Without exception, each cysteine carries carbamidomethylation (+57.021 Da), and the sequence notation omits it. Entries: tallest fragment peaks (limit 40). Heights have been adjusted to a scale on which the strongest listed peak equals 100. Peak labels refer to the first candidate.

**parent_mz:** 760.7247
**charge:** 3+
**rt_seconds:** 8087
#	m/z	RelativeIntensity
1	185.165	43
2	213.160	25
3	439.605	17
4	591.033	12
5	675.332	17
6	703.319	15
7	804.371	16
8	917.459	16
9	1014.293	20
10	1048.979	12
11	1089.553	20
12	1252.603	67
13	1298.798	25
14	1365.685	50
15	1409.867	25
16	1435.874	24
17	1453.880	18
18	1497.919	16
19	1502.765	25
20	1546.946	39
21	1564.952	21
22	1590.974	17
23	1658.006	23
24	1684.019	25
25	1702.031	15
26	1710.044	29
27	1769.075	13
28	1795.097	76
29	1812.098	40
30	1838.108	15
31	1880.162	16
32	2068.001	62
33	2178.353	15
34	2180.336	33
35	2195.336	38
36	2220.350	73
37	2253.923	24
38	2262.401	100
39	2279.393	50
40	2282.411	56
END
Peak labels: 675.332 y5; 804.371 y6; 917.459 y7; 1089.553 y9; 1252.603 y10; 1365.685 y11; 1502.765 y12; 2068.001 y17; 213.160 b2; 185.165 a2
Possible sequences:
  LVMASLYHIYTALEEEIER (90%)
Modifications: none
Intensity explained: 27%
Protein: Heme oxygenase 1 (Hmox1, P06762)
Residues: 49-67

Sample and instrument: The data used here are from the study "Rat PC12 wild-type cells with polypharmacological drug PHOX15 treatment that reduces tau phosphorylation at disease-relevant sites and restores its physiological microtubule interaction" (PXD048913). The material is from Rattus norvegicus. Digestion: trypsin. Data acquired on Q Exactive.